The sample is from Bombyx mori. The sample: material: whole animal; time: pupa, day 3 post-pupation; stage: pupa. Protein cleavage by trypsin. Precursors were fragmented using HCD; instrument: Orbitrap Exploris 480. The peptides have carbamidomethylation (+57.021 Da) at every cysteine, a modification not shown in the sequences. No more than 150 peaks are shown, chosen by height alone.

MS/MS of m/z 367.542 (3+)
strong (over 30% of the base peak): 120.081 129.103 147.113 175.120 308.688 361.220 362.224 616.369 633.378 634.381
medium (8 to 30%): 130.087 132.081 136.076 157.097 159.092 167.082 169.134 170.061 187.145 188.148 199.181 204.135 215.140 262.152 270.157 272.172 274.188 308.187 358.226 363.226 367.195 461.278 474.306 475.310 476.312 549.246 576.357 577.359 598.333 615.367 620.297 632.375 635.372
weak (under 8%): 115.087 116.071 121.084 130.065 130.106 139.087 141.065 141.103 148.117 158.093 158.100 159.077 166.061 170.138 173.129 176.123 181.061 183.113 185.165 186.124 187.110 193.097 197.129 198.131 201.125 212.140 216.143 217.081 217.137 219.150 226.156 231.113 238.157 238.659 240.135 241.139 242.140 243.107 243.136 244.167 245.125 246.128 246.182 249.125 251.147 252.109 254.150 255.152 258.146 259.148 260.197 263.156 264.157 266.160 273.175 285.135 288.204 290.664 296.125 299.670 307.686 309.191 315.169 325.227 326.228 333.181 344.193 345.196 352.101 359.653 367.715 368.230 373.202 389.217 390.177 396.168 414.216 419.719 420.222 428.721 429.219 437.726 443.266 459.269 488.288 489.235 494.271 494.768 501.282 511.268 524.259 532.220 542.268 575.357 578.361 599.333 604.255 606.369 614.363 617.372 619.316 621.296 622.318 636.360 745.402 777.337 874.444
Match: LIEFHKEGK
Estimated probability: 99%
Next best: none
Intensity explained: 20% | Backbone bonds with an ion: 8 of 8 | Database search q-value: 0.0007 | Source protein: Glucosamine-6-phosphate isomerase (101746460, A0A8R2AKN6) | Protein's organism: Bombyx mori | Observed mass: 1099.604 Da
Labelled peaks: [(120.081, "imm F"), (121.084, "imm F isotope"), (129.103, "y1-H2O"), (130.087, "y1-NH3"), (130.106, "y1-H2O isotope"), (147.113, "y1"), (148.117, "y1 isotope"), (186.124, "y2-H2O"), (187.110, "y2-NH3"), (199.181, "a2"), (204.135, "y2"), (290.664, "y5-H2O 2+"), (299.670, "y5 2+"), (315.169, "y3-H2O"), (333.181, "y3"), (373.202, "y6 2+"), (428.721, "y7-H2O 2+"), (429.219, "y7-H2O 2+ isotope"), (437.726, "y7 2+"), (443.266, "y4-H2O"), (461.278, "y4"), (494.271, "y8 2+"), (494.768, "y8 2+ isotope"), (598.333, "y5"), (599.333, "y5 isotope"), (745.402, "y6"), (874.444, "y7")]
Probable co-eluting peptide: VGTIVSR, charge 2, m/z 366.22; its peaks: b2 157.097, y1 175.120, b3 258.146, y2 262.152, y3 361.220, y4 474.306, y5 575.357, y6 632.375